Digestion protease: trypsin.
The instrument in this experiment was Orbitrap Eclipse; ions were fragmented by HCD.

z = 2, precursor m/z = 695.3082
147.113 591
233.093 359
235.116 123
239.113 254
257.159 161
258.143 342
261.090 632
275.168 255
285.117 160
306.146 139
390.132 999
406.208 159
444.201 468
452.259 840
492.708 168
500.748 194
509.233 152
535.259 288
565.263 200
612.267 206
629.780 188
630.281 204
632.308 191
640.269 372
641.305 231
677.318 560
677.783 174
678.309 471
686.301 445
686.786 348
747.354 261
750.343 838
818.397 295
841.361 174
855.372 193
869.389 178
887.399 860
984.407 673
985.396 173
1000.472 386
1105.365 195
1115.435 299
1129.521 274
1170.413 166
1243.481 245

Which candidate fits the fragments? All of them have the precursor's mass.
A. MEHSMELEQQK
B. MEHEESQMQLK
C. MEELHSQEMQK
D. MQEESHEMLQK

C: MEELHSQEMQK.

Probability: 99%
What each peak is: y1 at 147.113, a2 at 233.093, y2-H2O at 257.159, y2-NH3 at 258.143, b2 at 261.090, y2 at 275.168, b3 at 390.132, y3 at 406.208, y7++ at 444.201, b8++ at 492.708, y8++ at 500.748, int. EELH at 509.233, y4 at 535.259, y9++ at 565.263, y10++ at 629.780, y10++ 13C at 630.281, b5 at 640.269, precursor-H2O++ at 686.301, precursor-NH3++ at 686.786, y6 at 750.343, b7 at 855.372, y7-H2O at 869.389, y7 at 887.399, b8 at 984.407, y8 at 1000.472, b9 at 1115.435, y9 at 1129.521, b10 at 1243.481